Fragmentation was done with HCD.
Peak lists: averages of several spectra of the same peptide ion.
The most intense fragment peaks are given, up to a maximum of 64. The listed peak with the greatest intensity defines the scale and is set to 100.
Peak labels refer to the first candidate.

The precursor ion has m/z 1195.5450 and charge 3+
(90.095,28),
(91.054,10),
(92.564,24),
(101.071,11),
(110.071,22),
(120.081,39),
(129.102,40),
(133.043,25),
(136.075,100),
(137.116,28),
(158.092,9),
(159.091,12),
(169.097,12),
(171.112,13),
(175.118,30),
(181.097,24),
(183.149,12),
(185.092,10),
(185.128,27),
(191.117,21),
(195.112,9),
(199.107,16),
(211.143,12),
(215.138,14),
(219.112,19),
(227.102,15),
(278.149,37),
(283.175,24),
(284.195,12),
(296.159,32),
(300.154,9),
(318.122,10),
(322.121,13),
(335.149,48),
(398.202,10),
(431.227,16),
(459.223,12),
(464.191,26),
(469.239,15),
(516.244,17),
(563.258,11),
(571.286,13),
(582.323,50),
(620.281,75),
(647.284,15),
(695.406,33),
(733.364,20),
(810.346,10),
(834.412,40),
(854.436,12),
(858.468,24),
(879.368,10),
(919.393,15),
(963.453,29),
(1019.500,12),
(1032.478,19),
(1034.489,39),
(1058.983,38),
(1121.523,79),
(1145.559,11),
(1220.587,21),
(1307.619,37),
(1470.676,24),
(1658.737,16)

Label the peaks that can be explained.
136.075  immonium Y
1121.523  y10
620.281  y5
582.323  internal PGKDAI
335.149  y2
834.412  y7
120.081  immonium F
1034.489  y9
1058.983  y19++
1307.619  y12
278.149  internal PPT-H2O
296.159  internal PPT
175.118  y1
963.453  y8
185.128  internal AI
464.191  y3
133.043  immonium C(cam)
181.097  internal PT-H2O
283.175  internal PGK
1470.676  y13
1220.587  y11
191.117  a2
733.364  y6
1032.478  b10
219.112  b2
516.244  internal PPTYG
1658.737  y15
199.107  internal PT
227.102  internal EP
647.284  internal PPTYGM
469.239  internal PGKDA
919.393  b9
215.138  internal TI
171.112  internal IG
322.121  b3
459.223  internal PPTY
563.258  y4
1145.559  b11
318.122  y2-NH3
398.202  internal PGKD
158.092  y1-NH3
300.154  internal DAI
195.112  internal PP

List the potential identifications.
AFCEPGKDAILYC[Carbamidomethyl]PPTYGMYSVSAETIGVEC[Carbamidomethyl]R
ID confidence: near certain
Close rivals: none